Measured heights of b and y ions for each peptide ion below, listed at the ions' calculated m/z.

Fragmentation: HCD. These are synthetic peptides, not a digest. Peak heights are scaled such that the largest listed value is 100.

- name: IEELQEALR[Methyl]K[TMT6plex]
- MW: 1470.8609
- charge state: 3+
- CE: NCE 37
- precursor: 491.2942
m/z & RA & label \\
243.134 & 30 & b2 \\
365.760 & 13 & y4(2+) \\
372.177 & 5 & b3 \\
376.276 & 29 & y1 \\
430.282 & 16 & y5(2+) \\
494.311 & 33 & y6(2+) \\
550.853 & 40 & y7(2+) \\
615.374 & 100 & y8(2+) \\
679.896 & 94 & y9(2+) \\

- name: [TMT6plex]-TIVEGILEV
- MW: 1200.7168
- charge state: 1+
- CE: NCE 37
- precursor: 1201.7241
m/z & RA & label \\
331.218 & 89 & b1 \\
444.302 & 100 & b2 \\
543.370 & 56 & b3 \\
672.413 & 53 & b4 \\
729.434 & 96 & b5 \\
842.518 & 30 & b6 \\
955.603 & 9 & b7 \\
1084.645 & 5 & b8 \\

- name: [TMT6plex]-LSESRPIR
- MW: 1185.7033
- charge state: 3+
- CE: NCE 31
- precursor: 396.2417
m/z & RA & label \\
175.119 & 31 & y1 \\
193.132 & 5 & y3(2+) \\
271.182 & 2 & y4(2+) \\
288.203 & 3 & y2 \\
314.698 & 100 & y5(2+) \\
343.254 & 9 & b1 \\
385.256 & 35 & y3 \\
401.735 & 10 & b5(2+) \\
422.735 & 5 & y7(2+) \\
430.286 & 15 & b2 \\
450.261 & 4 & b6(2+) \\
506.803 & 10 & b7(2+) \\
559.329 & 34 & b3 \\
646.361 & 5 & b4 \\

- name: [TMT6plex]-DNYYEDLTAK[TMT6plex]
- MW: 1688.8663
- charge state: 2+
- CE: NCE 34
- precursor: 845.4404
m/z & RA & label \\
345.197 & 76 & b1 \\
376.276 & 91 & y1 \\
447.313 & 58 & y2 \\
459.240 & 57 & b2 \\
548.361 & 49 & y3 \\
622.303 & 56 & b3 \\
661.445 & 82 & y4 \\
776.472 & 31 & y5 \\
785.367 & 33 & b4 \\
905.514 & 25 & y6 \\
914.409 & 31 & b5 \\
1029.436 & 100 & b6 \\
1068.578 & 23 & y7 \\
1142.520 & 20 & b7 \\
1231.641 & 9 & y8 \\
1243.568 & 16 & b8 \\
1314.605 & 9 & b9 \\
1345.684 & 11 & y9 \\

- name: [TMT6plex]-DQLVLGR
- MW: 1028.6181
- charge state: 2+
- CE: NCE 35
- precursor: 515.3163
m/z & RA & label \\
175.119 & 37 & y1 \\
232.140 & 7 & y2 \\
345.197 & 25 & b1 \\
444.293 & 7 & y4 \\
473.256 & 35 & b2 \\
557.377 & 9 & y5 \\
586.340 & 65 & b3 \\
685.408 & 100 & b4 \\
798.492 & 21 & b5 \\
855.514 & 14 & b6 \\